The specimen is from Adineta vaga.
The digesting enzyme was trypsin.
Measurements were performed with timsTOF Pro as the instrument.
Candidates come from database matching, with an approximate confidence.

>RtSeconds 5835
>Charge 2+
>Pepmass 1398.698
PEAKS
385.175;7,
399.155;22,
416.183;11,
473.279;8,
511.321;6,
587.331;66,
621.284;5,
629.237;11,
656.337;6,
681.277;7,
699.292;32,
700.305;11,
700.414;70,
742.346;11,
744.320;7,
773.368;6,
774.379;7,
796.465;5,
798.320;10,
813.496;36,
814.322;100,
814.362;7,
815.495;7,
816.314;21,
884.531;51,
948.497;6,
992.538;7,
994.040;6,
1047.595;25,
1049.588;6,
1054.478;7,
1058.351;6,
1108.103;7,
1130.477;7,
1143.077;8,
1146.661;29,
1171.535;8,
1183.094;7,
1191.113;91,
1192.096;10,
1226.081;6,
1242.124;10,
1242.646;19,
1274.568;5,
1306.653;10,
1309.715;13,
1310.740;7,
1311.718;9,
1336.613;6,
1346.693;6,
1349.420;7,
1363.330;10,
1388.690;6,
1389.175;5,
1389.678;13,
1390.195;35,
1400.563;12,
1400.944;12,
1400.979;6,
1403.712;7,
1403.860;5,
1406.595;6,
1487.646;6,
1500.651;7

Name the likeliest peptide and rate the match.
{"GQETPGEDPFLTSQYVYALINGLQR": "99%"}

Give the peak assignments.
473.279: y(4)
587.331: y(5)
700.414: y(6)
813.496: y(7)
884.531: y(8)
1047.595: y(9)
1146.661: y(10)
1309.715: y(11)
1191.113: y(21)^2+
416.183: b(4)
699.292: b(7)
814.322: b(8)
1171.535: b(11)
1487.646: b(14)
796.465: y(7)-17
399.155: b(4)-17
681.277: b(7)-18
1389.678: precursor-18^2+
1390.195: precursor-17^2+
385.175: int(ETPG)

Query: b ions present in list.
b4, b7, b8, b11 and b14.

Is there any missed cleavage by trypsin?
There are none.

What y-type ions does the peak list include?
y4, y5, y6, y7, y8, y9, y10, y11 and y21.

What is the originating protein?
Fibronectin type III-like domain-containing protein (EDS130_LOCUS15758, A0A814I5J5, Adineta ricciae), residues 160 to 184 (other genes whose proteins hold it: 1).